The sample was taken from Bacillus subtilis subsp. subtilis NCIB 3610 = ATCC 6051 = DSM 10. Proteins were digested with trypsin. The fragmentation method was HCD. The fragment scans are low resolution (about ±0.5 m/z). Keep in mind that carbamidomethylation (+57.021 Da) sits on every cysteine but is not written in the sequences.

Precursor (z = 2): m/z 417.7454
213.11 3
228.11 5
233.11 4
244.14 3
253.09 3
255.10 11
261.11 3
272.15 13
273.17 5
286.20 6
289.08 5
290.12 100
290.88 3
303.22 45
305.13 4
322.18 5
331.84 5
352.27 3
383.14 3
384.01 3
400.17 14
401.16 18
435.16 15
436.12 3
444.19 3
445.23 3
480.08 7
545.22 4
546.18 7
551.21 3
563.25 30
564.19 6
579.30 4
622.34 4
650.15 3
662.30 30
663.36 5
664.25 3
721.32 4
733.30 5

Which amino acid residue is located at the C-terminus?
R = arginine.

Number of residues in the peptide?
It contains 7 residues.

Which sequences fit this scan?
1. TAVQLFR [99%]

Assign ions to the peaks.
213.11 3 ?
228.11 5 ?
233.11 4 ?
244.14 3 a3
253.09 3 ?
255.10 11 b3-NH3
261.11 3 ?
272.15 13 b3
273.17 5 ?
286.20 6 ?
289.08 5 ?
290.12 100 ?
290.88 3 ?
303.22 45 ?
305.13 4 y2-NH3
322.18 5 y2
331.84 5 ?
352.27 3 ?
383.14 3 b4-NH3
384.01 3 ?
400.17 14 b4
401.16 18 ?
435.16 15 y3
436.12 3 y3 iso1
444.19 3 ?
445.23 3 ?
480.08 7 ?
545.22 4 y4-H2O
546.18 7 y4-NH3
551.21 3 ?
563.25 30 y4
564.19 6 y4 iso1
579.30 4 ?
622.34 4 ?
650.15 3 ?
662.30 30 y5
663.36 5 y5 iso1
664.25 3 ?
721.32 4 ?
733.30 5 y6

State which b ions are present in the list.
b3 and b4.

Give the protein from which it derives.
Uncharacterized HTH-type transcriptional regulator YcgE (ycgE, O31472), residues 13 to 19.

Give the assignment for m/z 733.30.
The peak at m/z 733.30 is the ion y6, which here means the last 6 residues (AVQLFR), charge 1+.